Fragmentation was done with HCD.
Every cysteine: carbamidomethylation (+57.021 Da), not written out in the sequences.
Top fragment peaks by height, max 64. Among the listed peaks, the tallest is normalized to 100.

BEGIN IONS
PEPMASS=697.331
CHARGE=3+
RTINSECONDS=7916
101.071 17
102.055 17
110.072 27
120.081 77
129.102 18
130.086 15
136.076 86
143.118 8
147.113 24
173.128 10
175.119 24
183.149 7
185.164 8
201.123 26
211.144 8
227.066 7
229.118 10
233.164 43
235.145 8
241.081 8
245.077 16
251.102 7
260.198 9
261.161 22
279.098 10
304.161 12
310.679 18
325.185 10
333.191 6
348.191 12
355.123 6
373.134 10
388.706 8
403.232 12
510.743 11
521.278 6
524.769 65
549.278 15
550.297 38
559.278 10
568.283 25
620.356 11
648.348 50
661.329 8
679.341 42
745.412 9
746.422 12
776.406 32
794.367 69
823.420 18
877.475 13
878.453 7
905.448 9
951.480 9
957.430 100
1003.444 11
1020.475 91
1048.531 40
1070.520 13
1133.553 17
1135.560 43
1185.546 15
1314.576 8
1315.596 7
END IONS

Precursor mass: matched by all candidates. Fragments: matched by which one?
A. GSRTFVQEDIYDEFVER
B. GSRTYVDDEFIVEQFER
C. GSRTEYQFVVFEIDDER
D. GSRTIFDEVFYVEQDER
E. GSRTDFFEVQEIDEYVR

The answer is GSRTFVQEDIYDEFVER, option A.

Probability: 0.99
Assignments:
* 101.071 = imm Q
* 102.055 = imm E
* 120.081 = imm F
* 136.076 = imm Y
* 175.119 = y1
* 201.123 = int DI-CO
* 227.066 = int ED-H2O
* 229.118 = int DI
* 245.077 = int ED
* 251.102 = int YD-CO
* 279.098 = int YD
* 304.161 = y2
* 348.191 = int TFV
* 355.123 = int QED-H2O
* 373.134 = int QED
* 388.706 = b7 2+
* 403.232 = y3
* 510.743 = b9 2+
* 549.278 = b5
* 550.297 = y4
* 648.348 = b6
* 661.329 = y5-H2O
* 679.341 = y5
* 776.406 = b7
* 794.367 = y6
* 905.448 = b8
* 957.430 = y7
* 1003.444 = b9-NH3
* 1020.475 = b9
* 1070.520 = y8
* 1133.553 = b10
* 1185.546 = y9
* 1314.576 = y10